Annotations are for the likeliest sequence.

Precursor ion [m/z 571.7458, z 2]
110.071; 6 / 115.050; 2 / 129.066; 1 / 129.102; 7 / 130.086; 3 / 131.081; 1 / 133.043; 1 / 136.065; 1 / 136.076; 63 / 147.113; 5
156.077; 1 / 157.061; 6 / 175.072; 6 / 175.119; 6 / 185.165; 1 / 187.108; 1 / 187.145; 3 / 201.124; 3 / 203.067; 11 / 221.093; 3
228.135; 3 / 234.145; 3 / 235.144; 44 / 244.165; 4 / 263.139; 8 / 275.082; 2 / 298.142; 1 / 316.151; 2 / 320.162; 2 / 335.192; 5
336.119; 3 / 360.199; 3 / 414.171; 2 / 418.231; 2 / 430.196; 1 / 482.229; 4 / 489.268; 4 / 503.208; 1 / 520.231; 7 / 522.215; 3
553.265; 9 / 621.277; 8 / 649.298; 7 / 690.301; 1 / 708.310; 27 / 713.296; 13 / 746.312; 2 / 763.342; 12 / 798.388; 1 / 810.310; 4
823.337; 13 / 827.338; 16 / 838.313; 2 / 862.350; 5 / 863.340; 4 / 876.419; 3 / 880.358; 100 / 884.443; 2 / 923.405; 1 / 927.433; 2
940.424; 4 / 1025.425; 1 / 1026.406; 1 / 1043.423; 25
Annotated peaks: y1 +K 147.113; y2 +S 234.145; y3 +T 335.192; y4 +M(ox) 482.229; y5 +A 553.265; y6 +C(cam) 713.296; y7 +N 827.338; y7++ 414.171; y8 +L 940.424; b2 +SD 203.067; b3 +L 316.151; b4 +N 430.196; y1-H2O 129.102; y1-NH3 130.086; y4-CH4SO 418.231; y5-CH4SO 489.268; y6-CH4SO 649.298; y7-CH4SO 763.342; y7-NH3 810.310; y8-CH4SO 876.419; y8-NH3 923.405; b3-H2O 298.142; a2 175.072; immonium C(cam) 133.043
Putative peptide: SDLNC(cam)AM(ox)TSK
Conf.: secure
Modified residues: carbamidomethylation on C5 and oxidation on M7
Molecular formula: C43H75N13O19S2
Calculated mass: 1141.4744 Da
Error: +2.3 ppm
Share of listed intensity explained: 25%
Cleavages seen: 8 of 9
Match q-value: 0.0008
Organism: Danio rerio

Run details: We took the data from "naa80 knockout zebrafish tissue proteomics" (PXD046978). Sampled organism(s): Danio rerio. Sample details: material: gut; genotype: wild type. enzyme=trypsin. The instrument in this experiment was Orbitrap Exploris 480; ions were fragmented by HCD.